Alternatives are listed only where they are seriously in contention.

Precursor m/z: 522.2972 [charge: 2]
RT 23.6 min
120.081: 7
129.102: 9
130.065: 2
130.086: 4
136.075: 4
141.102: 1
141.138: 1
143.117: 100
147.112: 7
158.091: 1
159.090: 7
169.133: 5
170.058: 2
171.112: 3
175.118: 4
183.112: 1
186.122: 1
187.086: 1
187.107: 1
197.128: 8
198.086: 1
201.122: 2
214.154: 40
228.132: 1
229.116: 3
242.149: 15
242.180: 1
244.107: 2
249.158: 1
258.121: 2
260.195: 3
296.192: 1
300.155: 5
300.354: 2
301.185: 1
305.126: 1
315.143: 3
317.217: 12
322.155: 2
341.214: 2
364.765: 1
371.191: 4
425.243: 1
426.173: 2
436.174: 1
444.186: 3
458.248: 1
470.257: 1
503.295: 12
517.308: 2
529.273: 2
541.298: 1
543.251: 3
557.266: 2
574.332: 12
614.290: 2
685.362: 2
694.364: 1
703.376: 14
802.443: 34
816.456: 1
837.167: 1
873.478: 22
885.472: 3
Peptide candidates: {"[Carbamidomethyl]-LAVEAWGLK": "strong"}
Modified residues: carbamidomethylation on the N-terminus
Chemical formula: C49H78N12O13
Monoisotopic mass: 1042.5811 Da
Matched intensity: 81%
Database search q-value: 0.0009
Measured neutral mass: 1042.580 Da
Annotated peaks:
mz,ion
143.117,a(1)
214.154,a(2)
802.443,y(7)
873.478,y(8)
242.149,b(2)
703.376,y(6)
574.332,y(5)
317.217,y(3)
503.295,y(4)
129.102,y(1)-H2O
147.112,y(1)
159.090,imm. W
300.155,internal-AVE
130.086,y(1)-NH3
371.191,internal-AVEA
315.143,internal-AWG
229.116,internal-VE
260.195,y(2)
444.186,internal-EAWG
171.112,b(1)
685.362,y(6)-H2O
201.122,internal-VE-CO
244.107,internal-WG
258.121,internal-AW
341.214,b(3)
541.298,b(5)
470.257,b(4)

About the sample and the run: Sample source (organism): Arabidopsis thaliana. The sample: material: anthers; time: flower stage 12-15; extract: immunoprecipitate. Digested with trypsin. Fragmentation was carried out by HCD, with LTQ as the instrument.